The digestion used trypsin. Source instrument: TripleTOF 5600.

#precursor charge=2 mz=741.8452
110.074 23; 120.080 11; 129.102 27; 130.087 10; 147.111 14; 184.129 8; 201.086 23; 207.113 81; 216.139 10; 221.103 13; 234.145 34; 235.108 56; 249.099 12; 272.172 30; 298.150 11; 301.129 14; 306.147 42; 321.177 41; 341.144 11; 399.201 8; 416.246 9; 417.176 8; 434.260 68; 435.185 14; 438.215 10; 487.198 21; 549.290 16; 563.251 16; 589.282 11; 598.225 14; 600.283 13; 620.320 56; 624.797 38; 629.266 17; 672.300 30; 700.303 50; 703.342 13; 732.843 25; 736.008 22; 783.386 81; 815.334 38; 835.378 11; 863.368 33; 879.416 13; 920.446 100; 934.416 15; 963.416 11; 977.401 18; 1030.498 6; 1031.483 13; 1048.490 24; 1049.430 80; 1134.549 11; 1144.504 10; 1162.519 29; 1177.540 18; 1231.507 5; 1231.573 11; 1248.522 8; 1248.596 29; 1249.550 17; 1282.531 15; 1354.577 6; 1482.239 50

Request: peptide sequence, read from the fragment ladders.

The precursor m/z of 741.8452 at charge 2+ translates to a neutral mass of 1481.676 Da.

We read the y series from the C-terminus, starting from water plus a proton (19.018):
y1 147.111: +128.093 = K
y2 234.145: +87.034 = S
y3 321.177: +87.032 = S
y4 434.260: +113.083 = L/I
y5 549.290: +115.030 = D
y6 620.320: +71.030 = A
y7 783.386: +163.066 = Y
y8 920.446: +137.060 = H
y9 1048.490: +128.044 = Q
y10 1177.540: +129.050 = E
y11 1248.596: +71.056 = A
Beyond the last y ion, up to the whole peptide (MH+): 234.09 = maybe A + Y, or F + S, or M(+15.99) + S; order not shown

b ions in order from the N-terminus, measured from a proton (1.007):
b2 235.108: +234.101 = maybe A + Y, or F + S, or H + P; order not shown
b3 306.147: +71.039 = A
b4 435.185: +129.038 = E
b5 563.251: +128.066 = Q
b6 700.303: +137.052 = H
b7 863.368: +163.065 = Y
b8 934.416: +71.048 = A
b9 1049.430: +115.014 = D
b10 1162.519: +113.089 = L/I
b11 1249.550: +87.031 = S
Step from the final b ion to the whole peptide (MH+ - H2O): 215.12 = maybe K + S; order not shown

From these steps alone: [gap 234.101]AEQHYADLSSK. L = Leu or Ile.

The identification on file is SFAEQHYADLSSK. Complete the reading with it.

234.101 = SF (calculated 234.100)
Calculated mass 1481.679 Da; observed 1481.676 Da.

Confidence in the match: confident
Labelled peaks:
920.45 → y8
207.11 → a2
783.39 → y7
1049.43 → b9
434.26 → y4
235.11 → b2
620.32 → y6
700.30 → b6
306.15 → b3
321.18 → y3
624.80 → y11 2+
234.15 → y2
863.37 → b7
1248.60 → y11
1162.52 → b10
129.10 → y1-H2O
732.84 → p-H2O 2+
1048.49 → y9
110.07 → immonium H
201.09 → internal-AE
487.20 → internal-HYAD
1177.54 → y10
1249.55 → b11
549.29 → y5
563.25 → b5
934.42 → b8
301.13 → internal-HY
435.19 → b4
147.11 → y1
1031.48 → y9-NH3
120.08 → immonium F
1231.57 → y11-NH3
589.28 → y10 2+
835.38 → a7
1144.50 → b10-H2O
130.09 → y1-NH3
416.25 → y4-H2O
417.18 → b4-H2O
1030.50 → y9-H2O